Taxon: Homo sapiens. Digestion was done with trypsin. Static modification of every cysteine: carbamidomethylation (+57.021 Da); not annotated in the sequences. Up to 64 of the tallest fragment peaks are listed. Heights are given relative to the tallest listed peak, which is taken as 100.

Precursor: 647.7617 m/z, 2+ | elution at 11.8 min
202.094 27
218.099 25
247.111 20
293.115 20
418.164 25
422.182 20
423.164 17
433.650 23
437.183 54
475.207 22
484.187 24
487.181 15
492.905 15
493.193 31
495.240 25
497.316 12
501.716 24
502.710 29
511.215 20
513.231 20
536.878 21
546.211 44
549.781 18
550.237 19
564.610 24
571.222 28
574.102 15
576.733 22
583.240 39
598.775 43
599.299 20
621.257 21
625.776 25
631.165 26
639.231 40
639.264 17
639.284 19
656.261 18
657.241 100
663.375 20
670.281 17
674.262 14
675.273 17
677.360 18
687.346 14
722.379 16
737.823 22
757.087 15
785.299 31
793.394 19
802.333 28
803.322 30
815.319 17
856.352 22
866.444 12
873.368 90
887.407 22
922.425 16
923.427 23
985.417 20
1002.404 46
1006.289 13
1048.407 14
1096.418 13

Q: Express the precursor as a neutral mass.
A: It is 1293.509 Da, since (m/z − 1.00728) × 2 gives that value.

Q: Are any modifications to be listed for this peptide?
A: Yes. Mods: phosphorylation on Y8.

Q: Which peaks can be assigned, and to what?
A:
mz,ion
293.115,b2
437.183,y6++
493.193,b4
546.211,y3
583.240,y8++
598.775,precursor-H3PO4++
621.257,b5
656.261,y4-H2O
657.241,y4-NH3
674.262,y4
785.299,y5-NH3
802.333,y5
856.352,y6-NH3
873.368,y6
1002.404,y7

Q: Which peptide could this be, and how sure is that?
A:
1. EYEAQQQY(ph)R: near certain

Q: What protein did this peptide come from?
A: ATP-binding cassette sub-family F member 3 (ABCF3, Q9NUQ8), residues 426 to 434.

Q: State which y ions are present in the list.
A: y3, y4, y5, y6, y7 and y8.

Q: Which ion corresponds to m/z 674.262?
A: m/z 674.262, ion y4, the last 4 residues (QQYR), charge 1+.

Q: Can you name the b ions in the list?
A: b2, b4 and b5.